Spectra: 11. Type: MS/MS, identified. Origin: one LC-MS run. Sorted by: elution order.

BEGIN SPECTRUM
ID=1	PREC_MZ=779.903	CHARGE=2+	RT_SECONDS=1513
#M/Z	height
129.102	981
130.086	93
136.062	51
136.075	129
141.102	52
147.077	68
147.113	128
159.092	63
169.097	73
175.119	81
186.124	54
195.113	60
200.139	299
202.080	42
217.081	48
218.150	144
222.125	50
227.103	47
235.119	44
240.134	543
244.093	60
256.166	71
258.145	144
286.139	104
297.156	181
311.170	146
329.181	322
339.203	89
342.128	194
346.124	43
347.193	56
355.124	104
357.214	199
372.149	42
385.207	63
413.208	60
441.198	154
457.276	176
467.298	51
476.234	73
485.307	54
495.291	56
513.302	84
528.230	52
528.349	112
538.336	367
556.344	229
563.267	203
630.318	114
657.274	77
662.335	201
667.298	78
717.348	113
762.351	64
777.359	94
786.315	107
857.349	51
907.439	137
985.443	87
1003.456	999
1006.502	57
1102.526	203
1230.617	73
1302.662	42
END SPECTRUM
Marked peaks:
  129.102 y1-H2O
  130.086 y1-NH3
  147.113 y1
  200.139 b2
  217.081 int. SE
  218.150 y2
  227.103 int. PE
  240.134 int. KE-H2O
  258.145 int. KE
  311.170 b3-H2O
  329.181 b3
  339.203 int. EKV-H2O
  342.128 int. PED
  346.124 int. SEE
  347.193 y3
  357.214 int. EKV
  441.198 int. VPED
  457.276 b4
  476.234 y4
  485.307 int. KEKV
  528.230 int. PEDVS
  528.349 a5
  538.336 b5-H2O
  556.344 b5
  563.267 y5
  657.274 int. PEDVSE
  662.335 y6
  777.359 y7
  985.443 y9-H2O
  1003.456 y9
  1102.526 y10
  1230.617 y11
Proposed peptide: AKEKVPEDVSEEAK
Probability correct: 99%
Calculated monoisotopic mass: 1557.7886 Da; Bonds covered: 11 of 13; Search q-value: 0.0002

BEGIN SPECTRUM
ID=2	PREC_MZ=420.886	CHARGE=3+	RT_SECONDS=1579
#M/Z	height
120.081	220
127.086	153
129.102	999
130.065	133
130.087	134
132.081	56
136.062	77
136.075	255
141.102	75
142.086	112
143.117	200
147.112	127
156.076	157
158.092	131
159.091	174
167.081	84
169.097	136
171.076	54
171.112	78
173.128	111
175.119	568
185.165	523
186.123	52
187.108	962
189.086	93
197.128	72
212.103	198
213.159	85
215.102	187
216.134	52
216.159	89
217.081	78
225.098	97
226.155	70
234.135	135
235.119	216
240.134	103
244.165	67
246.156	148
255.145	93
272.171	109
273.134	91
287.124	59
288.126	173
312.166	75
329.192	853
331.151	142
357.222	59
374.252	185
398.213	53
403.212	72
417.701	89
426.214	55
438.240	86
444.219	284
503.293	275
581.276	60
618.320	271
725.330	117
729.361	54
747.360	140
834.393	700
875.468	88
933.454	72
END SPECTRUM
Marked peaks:
  158.092 y1-NH3
  175.119 y1
  185.165 a2
  213.159 b2
  246.156 y2
  357.222 y3-NH3
  374.252 y3
  417.701 y7++
  503.293 y4
  618.320 y5
  729.361 y6-H2O
  747.360 y6
  834.393 y7
  933.454 y8
Proposed peptide: LVDVSEDEKAR
Probability correct: 99%
Calculated monoisotopic mass: 1259.6357 Da; Bonds covered: 9 of 10; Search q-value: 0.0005

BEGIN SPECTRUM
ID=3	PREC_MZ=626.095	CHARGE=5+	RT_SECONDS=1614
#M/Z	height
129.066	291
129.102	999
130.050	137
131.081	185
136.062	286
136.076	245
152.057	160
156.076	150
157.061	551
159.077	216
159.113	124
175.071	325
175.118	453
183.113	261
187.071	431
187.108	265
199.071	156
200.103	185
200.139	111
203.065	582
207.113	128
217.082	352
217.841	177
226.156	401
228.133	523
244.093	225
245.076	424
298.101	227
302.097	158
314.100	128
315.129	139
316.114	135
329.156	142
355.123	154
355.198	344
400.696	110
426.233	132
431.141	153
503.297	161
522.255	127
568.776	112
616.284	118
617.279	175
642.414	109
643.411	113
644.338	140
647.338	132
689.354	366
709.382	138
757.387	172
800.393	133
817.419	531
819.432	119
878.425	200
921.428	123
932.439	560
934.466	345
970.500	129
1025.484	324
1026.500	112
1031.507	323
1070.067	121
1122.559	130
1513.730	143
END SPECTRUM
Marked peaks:
  129.066 b2
  175.118 y1
  200.103 int. AGA
  200.139 a3
  228.133 b3
  244.093 int. DAG
  298.101 int. EGE-H2O
  302.097 int. DEG
  315.129 int. QGE
  316.114 int. EGE
  355.198 int. PKE
  400.696 y7-NH3++
  426.233 int. APKE
  431.141 int. DEGE
  503.297 y4
  644.338 y11++
  689.354 y6
  709.382 int. PKEPEK
  757.387 y13++
  800.393 y7-NH3
  817.419 y7
  932.439 y8
  934.466 y16++
  1031.507 y9
Proposed peptide: GAVSDEGEEDAGAAPKEPEKQVDQGEAKER
Probability correct: 90%
Calculated monoisotopic mass: 3125.4385 Da; Bonds covered: 11 of 29; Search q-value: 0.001

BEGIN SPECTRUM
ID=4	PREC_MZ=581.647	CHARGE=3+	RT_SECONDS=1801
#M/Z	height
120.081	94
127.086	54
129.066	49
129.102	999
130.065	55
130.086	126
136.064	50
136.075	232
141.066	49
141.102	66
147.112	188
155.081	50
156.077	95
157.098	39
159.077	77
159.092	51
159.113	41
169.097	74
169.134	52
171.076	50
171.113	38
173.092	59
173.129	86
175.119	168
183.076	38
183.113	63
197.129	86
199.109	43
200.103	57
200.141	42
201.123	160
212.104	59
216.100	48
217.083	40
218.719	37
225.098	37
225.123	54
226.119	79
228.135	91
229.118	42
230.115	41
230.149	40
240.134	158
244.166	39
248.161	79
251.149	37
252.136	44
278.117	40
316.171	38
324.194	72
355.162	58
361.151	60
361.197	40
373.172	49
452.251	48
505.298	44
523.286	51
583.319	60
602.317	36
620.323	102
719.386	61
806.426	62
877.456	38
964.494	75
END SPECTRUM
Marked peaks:
  129.102 y1-H2O
  130.086 y1-NH3
  147.112 y1
  197.129 a2
  225.123 b2
  230.149 y2-H2O
  248.161 y2
  324.194 b3
  355.162 int. DEK-H2O
  373.172 int. DEK
  452.251 b4
  505.298 y4
  523.286 b5
  602.317 y5-H2O
  620.323 y5
  719.386 y6
  806.426 y7
  877.456 y8
  964.494 y9
Proposed peptide: [-17.0265]-QLVQAQKSASVDEKTK
Probability correct: 99%
Calculated monoisotopic mass: 1741.9210 Da; Bonds covered: 12 of 15; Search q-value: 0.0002; Protein: 60S ribosomal protein L16 (ALT_8515, A0AAN4TEU9)

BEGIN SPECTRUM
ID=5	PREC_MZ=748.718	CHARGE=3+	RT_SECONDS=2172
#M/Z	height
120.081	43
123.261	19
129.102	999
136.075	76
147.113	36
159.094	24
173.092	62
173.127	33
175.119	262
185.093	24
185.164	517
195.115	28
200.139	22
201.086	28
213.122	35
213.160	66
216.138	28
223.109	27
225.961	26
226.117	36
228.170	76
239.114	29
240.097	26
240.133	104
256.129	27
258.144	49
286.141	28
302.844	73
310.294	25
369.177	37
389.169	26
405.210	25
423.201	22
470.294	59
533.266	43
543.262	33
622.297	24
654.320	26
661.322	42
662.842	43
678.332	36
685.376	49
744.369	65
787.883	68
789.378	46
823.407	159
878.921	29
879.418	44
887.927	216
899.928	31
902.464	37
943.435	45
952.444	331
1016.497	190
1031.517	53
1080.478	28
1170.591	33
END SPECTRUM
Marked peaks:
  136.075 Y immonium
  173.092 int. EA-CO
  175.119 y1
  185.164 a2
  201.086 int. EA
  213.160 b2
  228.170 int. VK
  240.133 int. KE-H2O
  258.144 int. KE
  405.210 y3
  470.294 b4
  533.266 y4
  654.320 y10-NH3++
  661.322 y5
  662.842 y10++
  744.369 y11++
  787.883 y12++
  789.378 y6
  823.407 y13++
  878.921 y14-H2O++
  879.418 y14-NH3++
  887.927 y14++
  902.464 y7
  943.435 y15-H2O++
  952.444 y15++
  1016.497 y16++
  1031.517 y8
  1170.591 y9-NH3
Proposed peptide: LVKEEASYHRELQQQTER
Probability correct: 99%
Calculated monoisotopic mass: 2243.1295 Da; Bonds covered: 14 of 17; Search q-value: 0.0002

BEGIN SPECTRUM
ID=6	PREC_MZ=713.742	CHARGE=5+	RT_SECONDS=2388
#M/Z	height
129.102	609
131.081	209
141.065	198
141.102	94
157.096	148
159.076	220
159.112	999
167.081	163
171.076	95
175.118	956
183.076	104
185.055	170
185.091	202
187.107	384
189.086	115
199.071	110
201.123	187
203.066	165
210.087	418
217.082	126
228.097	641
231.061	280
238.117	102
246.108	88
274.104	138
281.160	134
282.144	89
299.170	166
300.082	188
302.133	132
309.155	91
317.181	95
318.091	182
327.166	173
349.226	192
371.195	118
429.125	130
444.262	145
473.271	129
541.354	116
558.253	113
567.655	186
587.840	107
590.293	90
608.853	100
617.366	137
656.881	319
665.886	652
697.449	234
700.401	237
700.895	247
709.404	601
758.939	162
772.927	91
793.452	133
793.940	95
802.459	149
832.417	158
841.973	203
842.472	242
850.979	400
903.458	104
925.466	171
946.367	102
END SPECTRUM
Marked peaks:
  129.102 int. GV-CO
  131.081 a2
  141.065 b2-H2O
  157.096 int. GV
  159.076 b2
  159.112 int. SV-CO
  167.081 int. PS-H2O
  171.076 int. TS-H2O
  175.118 y1
  185.055 int. DS-H2O
  185.091 int. PS
  187.107 int. SV
  189.086 int. TS
  199.071 int. SE-H2O
  203.066 int. DS
  217.082 int. SE
  228.097 b3-H2O
  231.061 int. DD
  246.108 b3
  274.104 int. SEG
  282.144 int. SPP
  300.082 int. DDS-H2O
  302.133 int. SVD
  318.091 int. DDS
  327.166 b4-H2O
  349.226 y6++
  371.195 int. PSVS
  444.262 y12+++
  473.271 y13+++
  541.354 y4
  567.655 y16+++
  608.853 y11-NH3++
  617.366 y11++
  656.881 y12-H2O++
  665.886 y12++
  697.449 y6
  700.401 y13-H2O++
  700.895 y13-NH3++
  709.404 y13++
  758.939 y14++
  793.452 y15-H2O++
  793.940 y15-NH3++
  802.459 y15++
  841.973 y16-H2O++
  842.472 y16-NH3++
  850.979 y16++
  925.466 y27+++
Proposed peptide: GTSVDDSEGADDSAKEGNEPSVSPPPARDGVPIRR
Probability correct: 90%
Calculated monoisotopic mass: 3563.6724 Da; Bonds covered: 12 of 34; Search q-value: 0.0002

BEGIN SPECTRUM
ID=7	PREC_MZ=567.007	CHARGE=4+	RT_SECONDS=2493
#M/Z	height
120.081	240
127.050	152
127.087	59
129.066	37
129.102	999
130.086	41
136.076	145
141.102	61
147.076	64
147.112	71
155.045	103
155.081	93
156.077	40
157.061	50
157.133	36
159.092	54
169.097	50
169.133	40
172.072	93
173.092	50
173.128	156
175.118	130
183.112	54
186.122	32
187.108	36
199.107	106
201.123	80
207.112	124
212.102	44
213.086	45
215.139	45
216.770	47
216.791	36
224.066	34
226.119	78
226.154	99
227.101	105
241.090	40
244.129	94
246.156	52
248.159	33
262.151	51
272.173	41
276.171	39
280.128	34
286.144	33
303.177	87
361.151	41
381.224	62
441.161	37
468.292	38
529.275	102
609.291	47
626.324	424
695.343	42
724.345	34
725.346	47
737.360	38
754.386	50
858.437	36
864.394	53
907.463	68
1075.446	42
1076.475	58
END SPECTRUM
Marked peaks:
  120.081 F immonium
  155.045 b2-NH3
  172.072 b2
  175.118 y1
  241.090 b3-H2O
  303.177 y2
  529.275 y4
  609.291 y5-NH3
  626.324 y5
  737.360 y6-NH3
  754.386 y6
Proposed peptide: GNSFSLSGHMDGPSHQPPEQR
Probability correct: 90%
Calculated monoisotopic mass: 2264.0029 Da; Bonds covered: 6 of 20; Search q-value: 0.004; Protein: Global transcription regulator sge1 (ALT_0903, A0AAN5YNV5)

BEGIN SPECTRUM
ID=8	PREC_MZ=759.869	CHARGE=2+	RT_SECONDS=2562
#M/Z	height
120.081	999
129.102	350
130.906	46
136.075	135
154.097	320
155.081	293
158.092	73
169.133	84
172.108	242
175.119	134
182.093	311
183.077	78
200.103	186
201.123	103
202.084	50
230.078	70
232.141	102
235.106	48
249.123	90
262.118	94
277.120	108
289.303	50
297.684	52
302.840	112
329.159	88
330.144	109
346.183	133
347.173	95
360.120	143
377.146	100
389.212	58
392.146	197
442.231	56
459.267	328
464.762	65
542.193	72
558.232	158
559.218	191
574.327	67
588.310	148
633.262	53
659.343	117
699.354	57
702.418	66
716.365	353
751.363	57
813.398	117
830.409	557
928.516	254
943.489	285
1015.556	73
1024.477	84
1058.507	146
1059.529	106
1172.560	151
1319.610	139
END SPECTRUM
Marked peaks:
  120.081 F immonium
  158.092 y1-NH3
  172.108 a2
  175.119 y1
  182.093 b2-H2O
  183.077 b2-NH3
  200.103 b2
  230.078 int. ND
  232.141 y2
  262.118 int. FN
  329.159 b3-H2O
  330.144 b3-NH3
  346.183 y3
  347.173 b3
  377.146 int. FND
  459.267 y4
  558.232 b5-H2O
  559.218 b5-NH3
  588.310 y5
  659.343 y6
  699.354 y7-NH3
  716.365 y7
  751.363 p-NH3++
  813.398 y8-NH3
  830.409 y8
  943.489 y9
  1058.507 y10
  1172.560 y11
  1319.610 y12
Proposed peptide: QAFNDLNGAELNGR
Probability correct: 99%
Calculated monoisotopic mass: 1517.7223 Da; Bonds covered: 12 of 13; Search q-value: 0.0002

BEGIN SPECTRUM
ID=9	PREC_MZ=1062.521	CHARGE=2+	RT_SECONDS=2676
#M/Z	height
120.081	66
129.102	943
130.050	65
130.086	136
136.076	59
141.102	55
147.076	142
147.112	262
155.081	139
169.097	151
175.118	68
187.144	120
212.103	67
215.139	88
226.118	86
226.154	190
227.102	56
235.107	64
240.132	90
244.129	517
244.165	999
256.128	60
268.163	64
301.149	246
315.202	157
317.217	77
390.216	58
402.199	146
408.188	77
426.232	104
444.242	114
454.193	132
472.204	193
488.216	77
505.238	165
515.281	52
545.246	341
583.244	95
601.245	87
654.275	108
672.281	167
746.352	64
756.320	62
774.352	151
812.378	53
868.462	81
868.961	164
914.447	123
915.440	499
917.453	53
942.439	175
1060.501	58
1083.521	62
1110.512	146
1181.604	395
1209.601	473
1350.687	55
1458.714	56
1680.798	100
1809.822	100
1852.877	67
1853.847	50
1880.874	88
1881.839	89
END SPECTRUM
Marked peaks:
  129.102 y1-H2O
  130.086 y1-NH3
  147.112 y1
  226.154 y2-H2O
  240.132 int. APA
  244.165 y2
  256.128 int. PGT
  268.163 int. PAV
  315.202 y3
  426.232 y4-H2O
  444.242 y4
  472.204 int. PGTTD
  545.246 b4
  601.245 int. PGTTDE
  746.352 a6
  774.352 b6
  914.447 a8
  915.440 y9
  942.439 b8
  1181.604 a11
  1209.601 b11
  1350.687 y14
  1680.798 b16
  1809.822 b17
  1852.877 a18
  1880.874 b18
Proposed peptide: SRWDQTPAPAVPGTTDEAPK
Probability correct: 90%
Calculated monoisotopic mass: 2123.0283 Da; Bonds covered: 8 of 19; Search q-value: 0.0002; Protein: U2 snRNP component prp10 (ALT_3719, A0AAN4T9P2)

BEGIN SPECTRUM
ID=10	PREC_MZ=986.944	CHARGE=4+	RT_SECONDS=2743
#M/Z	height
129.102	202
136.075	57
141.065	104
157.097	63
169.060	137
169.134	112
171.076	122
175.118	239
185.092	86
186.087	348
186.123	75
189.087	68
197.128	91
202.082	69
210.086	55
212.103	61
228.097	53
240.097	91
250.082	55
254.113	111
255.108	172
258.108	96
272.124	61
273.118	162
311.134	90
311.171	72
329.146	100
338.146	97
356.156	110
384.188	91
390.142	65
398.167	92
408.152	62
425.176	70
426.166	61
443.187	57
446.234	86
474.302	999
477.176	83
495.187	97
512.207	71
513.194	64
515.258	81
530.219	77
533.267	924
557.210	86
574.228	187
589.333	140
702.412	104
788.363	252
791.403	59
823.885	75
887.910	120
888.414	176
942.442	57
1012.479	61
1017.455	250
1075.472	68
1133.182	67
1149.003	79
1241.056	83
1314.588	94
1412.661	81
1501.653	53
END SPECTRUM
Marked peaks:
  157.097 int. SP-CO
  169.060 b2-NH3
  169.134 int. PV-CO
  171.076 int. ST-H2O
  175.118 y1
  185.092 int. SP
  186.087 b2
  186.123 int. GK
  189.087 int. ST
  197.128 int. PV
  202.082 int. NS
  212.103 int. NP
  254.113 int. SSP-H2O
  255.108 b3-H2O
  272.124 int. SSP
  273.118 b3
  311.171 int. NPV
  329.146 int. PSSG
  356.156 b4-H2O
  390.142 int. SGMN
  443.187 b5-H2O
  446.234 y4
  515.258 y10++
  530.219 b6-H2O
  533.267 y5
  574.228 int. PSSGMN
  788.363 y16++
  823.885 y17++
  887.910 y18++
  888.414 y18++ iso1
  1012.479 y10-NH3
  1017.455 y21++
  1133.182 y34+++
  1241.056 y25++
  1314.588 y26++
  1412.661 y28++
Proposed peptide: ANSTSSPSSGMNPVFGKFDGSDQAPTSSSSPGRADSPSSR
Probability correct: 90%
Calculated monoisotopic mass: 3943.7515 Da; Bonds covered: 14 of 39; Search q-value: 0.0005

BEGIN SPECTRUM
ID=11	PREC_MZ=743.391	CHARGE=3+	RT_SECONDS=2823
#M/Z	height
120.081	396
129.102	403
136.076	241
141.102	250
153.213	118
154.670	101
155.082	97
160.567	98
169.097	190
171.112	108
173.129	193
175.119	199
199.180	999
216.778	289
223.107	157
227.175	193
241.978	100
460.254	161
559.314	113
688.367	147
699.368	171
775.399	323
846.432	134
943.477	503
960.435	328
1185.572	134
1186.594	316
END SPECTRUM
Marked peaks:
  141.102 int. PA-CO
  169.097 int. PA
  171.112 int. IG
  175.119 y1
  199.180 a2
  227.175 b2
  460.254 y4
  559.314 y5
  688.367 y6
  775.399 y7
  846.432 y8
  943.477 y9
  1186.594 b11
Proposed peptide: LIGESSLRNTDVPASEVGVER
Probability correct: 90%
Calculated monoisotopic mass: 2227.1444 Da; Bonds covered: 9 of 20; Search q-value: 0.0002; Protein: Altered inheritance of mitochondria protein 21 (ALT_1724, A0AAN4T7V4)

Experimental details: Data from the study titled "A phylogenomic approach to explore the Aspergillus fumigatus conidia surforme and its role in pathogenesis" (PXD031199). The protease here was trypsin. Mass spectrometer used: Q Exactive HF.